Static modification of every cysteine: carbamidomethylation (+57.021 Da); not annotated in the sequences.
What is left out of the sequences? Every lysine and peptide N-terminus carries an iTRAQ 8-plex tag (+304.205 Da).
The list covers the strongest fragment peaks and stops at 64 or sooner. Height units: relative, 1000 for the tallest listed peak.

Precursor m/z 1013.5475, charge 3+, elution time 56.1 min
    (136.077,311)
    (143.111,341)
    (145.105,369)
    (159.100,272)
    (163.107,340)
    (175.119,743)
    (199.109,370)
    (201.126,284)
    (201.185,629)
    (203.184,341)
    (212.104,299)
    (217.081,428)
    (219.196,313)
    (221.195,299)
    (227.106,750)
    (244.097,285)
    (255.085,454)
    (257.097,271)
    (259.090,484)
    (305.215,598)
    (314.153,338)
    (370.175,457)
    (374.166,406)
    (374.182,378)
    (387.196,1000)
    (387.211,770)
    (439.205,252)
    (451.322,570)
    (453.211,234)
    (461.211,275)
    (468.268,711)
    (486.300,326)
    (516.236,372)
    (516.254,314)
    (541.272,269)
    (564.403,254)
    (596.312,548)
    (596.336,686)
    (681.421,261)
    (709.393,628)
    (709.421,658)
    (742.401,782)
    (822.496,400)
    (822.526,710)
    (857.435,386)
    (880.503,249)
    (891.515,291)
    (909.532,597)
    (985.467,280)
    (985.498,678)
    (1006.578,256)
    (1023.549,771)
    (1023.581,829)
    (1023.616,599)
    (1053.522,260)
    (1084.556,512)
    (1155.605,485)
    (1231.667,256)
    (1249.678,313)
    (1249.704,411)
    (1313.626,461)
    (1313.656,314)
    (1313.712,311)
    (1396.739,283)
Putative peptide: YQILSNPEFLSEGTAVQDLLEPDR
Probability correct: 0.99
Next best: none found
Modifications: only the fixed ones
Monoisotopic mass: 3037.5551 Da
Share of listed intensity explained: 42%
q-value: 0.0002
Observed mass: 3037.621 Da
Stretches of unproven order: P7-E8, L10-E12, G13-T14, P22-D23
Marked peaks: {"imm(Y)": 136.077, "y1": 175.119, "tag ion": 305.215, "y3-NH3": 370.175, "y3": 387.196, "b1": 468.268, "y4": 516.236, "b2": 596.336, "a3": 681.421, "b3": 709.421, "y6": 742.401, "b4": 822.496, "y7": 857.435, "b5-H2O": 891.515, "b5": 909.532, "y8": 985.498, "b6": 1023.581, "y9": 1084.556, "y10": 1155.605, "b8-H2O": 1231.667, "b8": 1249.678, "y12": 1313.656, "b9": 1396.739}

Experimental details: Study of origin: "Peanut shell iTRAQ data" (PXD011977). The sample originates from Arachis hypogaea. Sample details: run type: fraction series; material: shell; extract: high-pH reversed-phase peptide fraction; itraq channels: mixed treatment conditions. Protease used: trypsin. Instrument = TripleTOF 5600.